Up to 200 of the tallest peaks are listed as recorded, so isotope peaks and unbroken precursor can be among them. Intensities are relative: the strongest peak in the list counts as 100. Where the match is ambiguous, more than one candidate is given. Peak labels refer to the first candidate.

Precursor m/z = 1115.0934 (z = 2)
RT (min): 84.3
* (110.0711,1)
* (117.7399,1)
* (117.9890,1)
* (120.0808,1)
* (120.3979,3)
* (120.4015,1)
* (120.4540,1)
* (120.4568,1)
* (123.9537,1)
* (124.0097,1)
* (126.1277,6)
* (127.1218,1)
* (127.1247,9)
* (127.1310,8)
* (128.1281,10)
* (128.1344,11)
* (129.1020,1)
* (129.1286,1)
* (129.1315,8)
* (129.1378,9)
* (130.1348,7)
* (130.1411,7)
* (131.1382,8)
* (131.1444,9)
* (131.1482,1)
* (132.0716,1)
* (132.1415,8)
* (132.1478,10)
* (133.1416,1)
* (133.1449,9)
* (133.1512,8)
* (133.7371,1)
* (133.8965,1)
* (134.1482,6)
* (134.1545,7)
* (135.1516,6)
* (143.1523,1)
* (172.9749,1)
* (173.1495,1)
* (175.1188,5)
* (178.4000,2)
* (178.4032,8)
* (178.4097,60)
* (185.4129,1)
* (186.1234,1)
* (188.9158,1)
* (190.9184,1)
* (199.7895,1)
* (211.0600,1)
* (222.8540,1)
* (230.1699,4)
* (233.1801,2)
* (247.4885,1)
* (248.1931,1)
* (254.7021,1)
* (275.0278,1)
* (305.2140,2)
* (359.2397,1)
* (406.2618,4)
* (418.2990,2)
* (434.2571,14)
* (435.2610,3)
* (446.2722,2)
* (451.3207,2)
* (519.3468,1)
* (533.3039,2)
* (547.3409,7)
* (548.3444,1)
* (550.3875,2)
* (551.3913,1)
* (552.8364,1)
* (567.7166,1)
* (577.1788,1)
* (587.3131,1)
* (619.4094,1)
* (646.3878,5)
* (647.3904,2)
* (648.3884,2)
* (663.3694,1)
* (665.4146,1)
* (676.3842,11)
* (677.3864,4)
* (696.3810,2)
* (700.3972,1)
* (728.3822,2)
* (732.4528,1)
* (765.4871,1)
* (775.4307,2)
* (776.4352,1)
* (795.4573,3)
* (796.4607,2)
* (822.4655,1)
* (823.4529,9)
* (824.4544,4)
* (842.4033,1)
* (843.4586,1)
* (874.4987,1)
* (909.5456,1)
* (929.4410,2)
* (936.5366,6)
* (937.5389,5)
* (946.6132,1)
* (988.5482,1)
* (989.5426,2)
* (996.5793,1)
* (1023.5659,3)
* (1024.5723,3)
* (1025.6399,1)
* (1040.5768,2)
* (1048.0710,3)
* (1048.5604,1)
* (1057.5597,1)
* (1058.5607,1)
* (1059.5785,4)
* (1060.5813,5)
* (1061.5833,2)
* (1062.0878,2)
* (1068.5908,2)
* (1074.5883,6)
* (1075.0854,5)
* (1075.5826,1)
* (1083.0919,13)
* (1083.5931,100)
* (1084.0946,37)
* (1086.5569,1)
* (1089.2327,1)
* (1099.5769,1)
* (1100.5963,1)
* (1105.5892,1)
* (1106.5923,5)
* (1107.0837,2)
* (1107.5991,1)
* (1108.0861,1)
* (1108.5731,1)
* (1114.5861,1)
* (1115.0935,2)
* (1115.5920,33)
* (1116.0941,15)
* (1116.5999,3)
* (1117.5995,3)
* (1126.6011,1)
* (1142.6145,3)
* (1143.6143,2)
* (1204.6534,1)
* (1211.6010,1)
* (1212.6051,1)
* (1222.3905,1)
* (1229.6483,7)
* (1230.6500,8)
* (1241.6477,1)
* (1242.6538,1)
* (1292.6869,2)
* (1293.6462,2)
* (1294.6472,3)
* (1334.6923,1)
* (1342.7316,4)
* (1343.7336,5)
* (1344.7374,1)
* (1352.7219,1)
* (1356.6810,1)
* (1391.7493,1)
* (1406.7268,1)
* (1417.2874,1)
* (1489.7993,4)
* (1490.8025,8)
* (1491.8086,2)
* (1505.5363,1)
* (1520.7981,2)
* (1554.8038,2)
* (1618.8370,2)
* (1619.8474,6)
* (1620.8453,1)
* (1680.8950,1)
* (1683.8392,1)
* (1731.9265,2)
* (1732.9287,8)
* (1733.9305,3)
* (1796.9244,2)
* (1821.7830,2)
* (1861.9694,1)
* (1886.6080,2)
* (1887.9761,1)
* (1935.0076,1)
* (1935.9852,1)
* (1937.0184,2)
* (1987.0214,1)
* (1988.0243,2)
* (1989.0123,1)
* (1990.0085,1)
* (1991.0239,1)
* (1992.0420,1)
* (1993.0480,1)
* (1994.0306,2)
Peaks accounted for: 175.1188: y1 +R, 359.2397: y3 +LA, 446.2722: y4 +S, 533.3039: y5 +S, 646.3878: y6 +L, 775.4307: y7 +E, 874.4987: y8 +V, 988.5482: y9 +N, 1059.5785: y10 +A, 1293.6462: y12 +SM[Oxidation], 1406.7268: y13 +L, 434.2571: b1 +[TMTpro]-E, 547.3409: b2 +L, 676.3842: b3 +E, 823.4529: b4 +F, 936.5366: b5 +L, 1023.5659: b6 +S, 1241.6477: b8 +M[Oxidation]A, 1142.6145: y11-CH4SO, 1229.6483: y12-CH4SO, 1342.7316: y13-CH4SO, 1489.7993: y14-CH4SO, 1618.8370: y15-CH4SO, 1731.9265: y16-CH4SO, 406.2618: a1, 519.3468: a2, 648.3884: a3, 795.4573: a4, 1083.0919: precursor-CH4SO++, 1115.0935: precursor++, 120.0808: Imm-F, 305.2140: whole tag, 126.1277: tag reporter, 127.1218: tag reporter, 127.1247: tag reporter, 127.1310: tag reporter, 128.1281: tag reporter, 128.1344: tag reporter, 129.1286: tag reporter, 129.1315: tag reporter, 129.1378: tag reporter, 130.1348: tag reporter, 130.1411: tag reporter, 131.1382: tag reporter, 131.1444: tag reporter, 131.1482: tag reporter, 132.1415: tag reporter, 132.1478: tag reporter, 133.1416: tag reporter, 133.1449: tag reporter, 133.1512: tag reporter, 134.1482: tag reporter, 134.1545: tag reporter, 135.1516: tag reporter, 435.2610: b1 iso1, 548.3444: b2 iso1, 647.3904: y6 iso1, 677.3864: b3 iso1, 776.4352: y7 iso1, 796.4607: a4 iso1, 824.4544: b4 iso1, 937.5389: b5 iso1, 1024.5723: b6 iso1, 1143.6143: y11-CH4SO iso1, 1230.6500: y12-CH4SO iso1, 1242.6538: b8 iso1, 1294.6472: y12 iso1, 1343.7336: y13-CH4SO iso1, 1344.7374: y13-CH4SO iso2
Best hit: [TMTpro]-ELEFLSM[Oxidation]ANVELSSLAR (0.99)
Theoretical neutral mass: 2228.1683 Da; Explained intensity: 43%; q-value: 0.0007; Organism: Homo sapiens; Observed mass: 2228.172 Da

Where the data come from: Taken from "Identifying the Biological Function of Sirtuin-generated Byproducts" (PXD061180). organism=Homo sapiens. Sample conditions: strain: HCT116; material: cell lysate; extract: soluble fraction after 48-58 °C heat gradient; multiplexed treatments: water control, O-acetyl-ADP-ribose, ADP-ribose, nicotinamide, NAD, AMP (1 mM each). The proteins were cleaved with trypsin. Run on Orbitrap Fusion Lumos, fragmented with HCD.